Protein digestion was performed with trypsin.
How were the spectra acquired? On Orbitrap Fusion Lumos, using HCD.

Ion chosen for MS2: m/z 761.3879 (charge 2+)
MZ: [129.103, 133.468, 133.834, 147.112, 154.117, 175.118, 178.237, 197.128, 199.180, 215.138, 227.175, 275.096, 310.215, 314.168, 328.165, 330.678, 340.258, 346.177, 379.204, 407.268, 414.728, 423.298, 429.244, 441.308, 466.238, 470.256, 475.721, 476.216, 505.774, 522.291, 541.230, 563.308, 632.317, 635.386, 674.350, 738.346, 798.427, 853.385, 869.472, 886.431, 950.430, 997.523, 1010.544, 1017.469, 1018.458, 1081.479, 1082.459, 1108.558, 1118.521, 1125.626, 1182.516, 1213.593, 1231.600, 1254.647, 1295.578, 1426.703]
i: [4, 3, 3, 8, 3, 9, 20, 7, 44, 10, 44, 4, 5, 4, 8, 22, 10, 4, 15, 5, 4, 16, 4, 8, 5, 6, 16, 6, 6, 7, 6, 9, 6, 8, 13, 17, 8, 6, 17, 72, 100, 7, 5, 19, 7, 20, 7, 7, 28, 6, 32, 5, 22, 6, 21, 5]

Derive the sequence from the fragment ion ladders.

A neutral mass of 1520.761 Da follows from the precursor at m/z 761.3879 with charge 2+.

With water plus a proton (19.018) as the starting point, the y ladder from the C-terminus reads:
y1 175.118: +156.100 = R
y? 738.346: +563.228 = residues left unassigned
y? 853.385: +115.039 = D
y? 950.430: +97.045 = P
y? 1081.479: +131.049 = M
y? 1182.516: +101.037 = T
Spacing between the final y ion and MH+: 339.25 = residues left unassigned

b ions read from the N-terminal end; the starting point is a proton (1.007):
b2 227.175: +226.168 = a gap consistent with L/I + L/I
b3 340.258: +113.083 = L/I
b4 441.308: +101.050 = T

Reading, N- to C-terminus: (226.168 Da)LTMPD(563.228 Da)R (unresolved stretches are given as masses). Each L may be isoleucine.

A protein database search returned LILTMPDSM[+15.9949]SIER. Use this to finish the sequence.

LI weighs 226.168, for the gap of 226.168.
SM[+15.9949]SIE weighs 563.226, for the gap of 563.228.
Whole peptide: calculated 1520.758 Da, measured 1520.761.

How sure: 0.99
Assigned peaks:
175.118 y1
197.128 internal LT-H2O
199.180 a2
215.138 internal LT
227.175 b2
340.258 b3
423.298 b4-H2O
441.308 b4
475.721 y8²⁺
541.230 y9²⁺
674.350 y6-CH4SO
738.346 y6
853.385 y7
886.431 y8-CH4SO
950.430 y8
1017.469 y9-CH4SO
1081.479 y9
1118.521 y10-CH4SO
1182.516 y10
1231.600 y11-CH4SO
1295.578 y11